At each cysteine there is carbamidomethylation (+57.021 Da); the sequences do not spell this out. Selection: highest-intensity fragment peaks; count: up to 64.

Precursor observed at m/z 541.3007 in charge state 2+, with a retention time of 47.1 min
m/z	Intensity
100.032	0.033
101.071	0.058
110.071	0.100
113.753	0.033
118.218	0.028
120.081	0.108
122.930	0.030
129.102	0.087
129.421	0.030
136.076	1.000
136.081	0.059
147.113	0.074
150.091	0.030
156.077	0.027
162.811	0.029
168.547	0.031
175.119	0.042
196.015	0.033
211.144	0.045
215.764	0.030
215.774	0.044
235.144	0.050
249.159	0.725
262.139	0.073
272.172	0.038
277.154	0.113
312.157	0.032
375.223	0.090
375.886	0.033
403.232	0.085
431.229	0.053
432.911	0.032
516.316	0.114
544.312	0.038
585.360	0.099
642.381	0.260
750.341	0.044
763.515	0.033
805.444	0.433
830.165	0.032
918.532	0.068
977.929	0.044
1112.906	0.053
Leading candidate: YLYGPLLDK (prob. 0.99)
Modified residues: none | Calculated monoisotopic mass: 1080.5855 Da | Cleavages seen: 7 of 8 | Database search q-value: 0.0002 | Protein match: Possible conserved transmembrane alanine and glycine rich protein (Rv2721c, I6XF52) | Location: 92-100 | Order taken from the database: P5-L6
Assignments:
y1-18 129.10
imm. Y 136.08
y1 147.11
PL internal 211.14
a2 249.16
y2 262.14
b2 277.15
y3 375.22
LYGP internal 431.23
y5 585.36
y6 642.38
y7 805.44
y8 918.53

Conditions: Species listed for the study: Homo sapiens and Mycobacterium tuberculosis H37Rv. The sample: material: exhaled breath condensate; extract: total protein, trypsin digest. Digestion: trypsin. The mass spectrometer used for acquisition was Q Exactive HF-X.